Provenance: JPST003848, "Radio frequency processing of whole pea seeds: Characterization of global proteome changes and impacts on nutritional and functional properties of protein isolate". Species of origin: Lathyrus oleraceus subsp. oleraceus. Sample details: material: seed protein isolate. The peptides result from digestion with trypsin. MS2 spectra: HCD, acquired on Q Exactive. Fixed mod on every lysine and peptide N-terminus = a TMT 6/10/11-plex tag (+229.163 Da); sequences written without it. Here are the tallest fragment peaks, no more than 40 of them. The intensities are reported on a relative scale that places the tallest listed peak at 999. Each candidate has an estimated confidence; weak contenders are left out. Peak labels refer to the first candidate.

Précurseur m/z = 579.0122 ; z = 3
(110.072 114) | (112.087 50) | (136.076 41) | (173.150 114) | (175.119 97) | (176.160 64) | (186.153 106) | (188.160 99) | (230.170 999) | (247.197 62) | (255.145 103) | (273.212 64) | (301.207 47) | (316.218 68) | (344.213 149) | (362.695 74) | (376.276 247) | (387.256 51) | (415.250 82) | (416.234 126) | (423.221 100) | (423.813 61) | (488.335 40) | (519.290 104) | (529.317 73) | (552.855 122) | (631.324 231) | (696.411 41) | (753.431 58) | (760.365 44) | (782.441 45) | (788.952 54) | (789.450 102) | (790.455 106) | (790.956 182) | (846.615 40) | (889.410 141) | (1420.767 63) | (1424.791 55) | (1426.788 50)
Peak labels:
y1 +K	376.28
y3 +LK	846.62
y3(2+)	423.81
y4(2+) +E	488.34
y5(2+) +E	552.86
y8(2+) +ATD	696.41
b1 +N	344.21
b2 +A	415.25
b4 +TD	631.32
b5 +E	760.37
b6 +E	889.41
a1	316.22
a2	387.26
whole tag	230.17
Putative IDs:
- NATDEELKK, high, 99%
PTMs: only the fixed ones | Precursor error: +0.9 ppm | Explained intensity: 52% | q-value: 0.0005 | Protein match: J domain-containing protein (KIW84_015400, A0A9D5BQF5) | Protein positions: 64-72 | Taxon: Pisum sativum